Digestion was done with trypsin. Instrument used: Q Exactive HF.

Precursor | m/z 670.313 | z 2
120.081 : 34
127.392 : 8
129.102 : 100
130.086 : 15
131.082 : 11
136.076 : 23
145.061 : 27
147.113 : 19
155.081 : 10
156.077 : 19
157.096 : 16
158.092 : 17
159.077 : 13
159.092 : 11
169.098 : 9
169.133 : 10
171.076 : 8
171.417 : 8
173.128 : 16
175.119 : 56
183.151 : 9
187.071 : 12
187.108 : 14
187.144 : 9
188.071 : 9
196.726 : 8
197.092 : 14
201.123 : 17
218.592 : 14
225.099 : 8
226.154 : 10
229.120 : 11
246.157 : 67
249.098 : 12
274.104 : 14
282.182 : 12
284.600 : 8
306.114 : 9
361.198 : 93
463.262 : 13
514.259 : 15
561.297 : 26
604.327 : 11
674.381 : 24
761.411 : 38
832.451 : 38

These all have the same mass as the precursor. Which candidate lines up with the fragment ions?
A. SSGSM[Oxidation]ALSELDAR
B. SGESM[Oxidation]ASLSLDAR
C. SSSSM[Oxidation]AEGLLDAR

Answer: B

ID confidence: firm
Peak identities:
* 145.06 = b(2)
* 158.09 = y(1)-NH3
* 175.12 = y(1)
* 246.16 = y(2)
* 274.10 = b(3)
* 306.11 = internal SM[Oxidation]A
* 561.30 = y(5)
* 674.38 = y(6)
* 761.41 = y(7)
* 832.45 = y(8)